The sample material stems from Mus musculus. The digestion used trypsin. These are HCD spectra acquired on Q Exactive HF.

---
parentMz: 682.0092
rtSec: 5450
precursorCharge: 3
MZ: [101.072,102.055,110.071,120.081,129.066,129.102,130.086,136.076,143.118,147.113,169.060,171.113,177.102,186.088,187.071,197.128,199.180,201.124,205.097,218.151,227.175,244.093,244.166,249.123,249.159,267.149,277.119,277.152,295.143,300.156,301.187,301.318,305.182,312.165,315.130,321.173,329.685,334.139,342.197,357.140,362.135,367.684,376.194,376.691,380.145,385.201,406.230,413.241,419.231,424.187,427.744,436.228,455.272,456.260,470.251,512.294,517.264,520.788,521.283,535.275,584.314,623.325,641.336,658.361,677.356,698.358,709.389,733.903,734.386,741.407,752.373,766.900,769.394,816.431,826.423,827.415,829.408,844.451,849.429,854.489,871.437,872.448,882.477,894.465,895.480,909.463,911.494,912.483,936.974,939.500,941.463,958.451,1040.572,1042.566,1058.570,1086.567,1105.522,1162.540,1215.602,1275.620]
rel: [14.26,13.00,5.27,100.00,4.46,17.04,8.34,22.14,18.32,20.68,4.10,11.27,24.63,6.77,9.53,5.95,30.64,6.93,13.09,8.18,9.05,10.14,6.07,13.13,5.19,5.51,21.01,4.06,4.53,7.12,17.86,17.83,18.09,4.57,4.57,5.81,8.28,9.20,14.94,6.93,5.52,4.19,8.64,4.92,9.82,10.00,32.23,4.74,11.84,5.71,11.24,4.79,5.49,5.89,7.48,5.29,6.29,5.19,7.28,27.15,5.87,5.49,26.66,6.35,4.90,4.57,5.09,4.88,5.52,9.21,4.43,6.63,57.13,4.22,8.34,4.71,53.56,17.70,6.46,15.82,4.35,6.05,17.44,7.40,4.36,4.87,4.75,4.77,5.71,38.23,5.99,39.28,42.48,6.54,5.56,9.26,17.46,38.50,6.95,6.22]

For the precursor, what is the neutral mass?
Computed: 2043.006 Da. Method: (m/z − 1.00728) × 3.

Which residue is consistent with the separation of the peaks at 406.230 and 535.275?
Observed difference: 129.045. Matching residue: glutamate (E). Residue mass: 129.043.

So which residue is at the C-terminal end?
Lysine (K).

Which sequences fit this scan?
1) GQRLGEQLGFEFFETSAK, 99%

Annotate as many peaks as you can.
F immonium = 120.081, b7 = 769.394, y7 = 829.408, y8 = 958.451, y10 = 1162.540, b9 = 939.500, y4 = 406.230, y5 = 535.275, b6 = 641.336, internal GF-CO = 177.102, internal FE = 277.119, y1 = 147.113, internal LG-CO = 143.118, y3 = 305.182, y9 = 1105.522, b8 = 882.477, y1-H2O = 129.102, a8 = 854.489, Q immonium = 101.072, internal FE-CO = 249.123, internal GF = 205.097, E immonium = 102.055, internal LG = 171.113, b7++ = 385.201, internal GE = 187.071, b10 = 1086.567, internal GFE = 334.139, b7-H2O++ = 376.194, y1-NH3 = 130.086, y2 = 218.151, b9++ = 470.251, internal LGE = 300.156, b11 = 1215.602, y2-NH3 = 201.124, b2 = 186.088, y5-H2O = 517.264, y11 = 1275.620, internal RLGE = 456.260, b6++ = 321.173, internal FEF = 424.187, a10 = 1058.570, internal FF-CO = 267.149, b6-H2O = 623.325, b4 = 455.272, b5 = 512.294, b7-NH3++ = 376.691, internal GEQ = 315.130, b6-H2O++ = 312.165, internal FF = 295.143, b7-NH3 = 752.373, b2-NH3 = 169.060

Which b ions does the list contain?
b2, b4, b5, b6, b7, b8, b9, b10 and b11.

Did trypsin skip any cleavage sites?
1, located after R3.

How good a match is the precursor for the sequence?
With a calculated m/z of 682.0093, the error comes to -0.2 ppm.